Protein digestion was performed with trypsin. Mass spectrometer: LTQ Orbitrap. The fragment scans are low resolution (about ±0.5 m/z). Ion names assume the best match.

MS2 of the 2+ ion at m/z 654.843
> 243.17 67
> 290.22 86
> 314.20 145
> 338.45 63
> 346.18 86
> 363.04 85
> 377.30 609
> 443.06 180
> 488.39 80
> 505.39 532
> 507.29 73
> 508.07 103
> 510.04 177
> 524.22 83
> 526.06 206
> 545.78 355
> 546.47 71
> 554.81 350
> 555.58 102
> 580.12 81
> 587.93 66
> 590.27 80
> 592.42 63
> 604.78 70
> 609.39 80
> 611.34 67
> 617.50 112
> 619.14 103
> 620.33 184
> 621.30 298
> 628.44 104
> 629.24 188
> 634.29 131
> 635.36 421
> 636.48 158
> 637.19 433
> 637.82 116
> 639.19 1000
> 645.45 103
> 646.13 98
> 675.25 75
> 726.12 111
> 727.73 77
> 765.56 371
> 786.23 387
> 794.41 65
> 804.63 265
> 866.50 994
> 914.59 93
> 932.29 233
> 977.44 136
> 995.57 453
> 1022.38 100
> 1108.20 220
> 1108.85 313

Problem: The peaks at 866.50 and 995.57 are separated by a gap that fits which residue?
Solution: The observed gap, 129.07, agrees with the residue mass of glutamate (E), 129.04.

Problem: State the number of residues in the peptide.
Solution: It has 11 residues.

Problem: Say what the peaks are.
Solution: y2 +DR 290.22, y3 +S 377.30, y4 +Q 505.39, y6 +IF 765.56, y7 +T 866.50, y8 +E 995.57, y9 +L 1108.85, y9++ 554.81, y10++ +L 611.34, b3 +SLL 314.20, b7 804.63, y4-NH3 488.39, y5-H2O 634.29, b8-H2O 914.59, prec-H2O++ 646.13

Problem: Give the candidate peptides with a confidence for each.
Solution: SLLETIFQSDR
Match probability: 0.99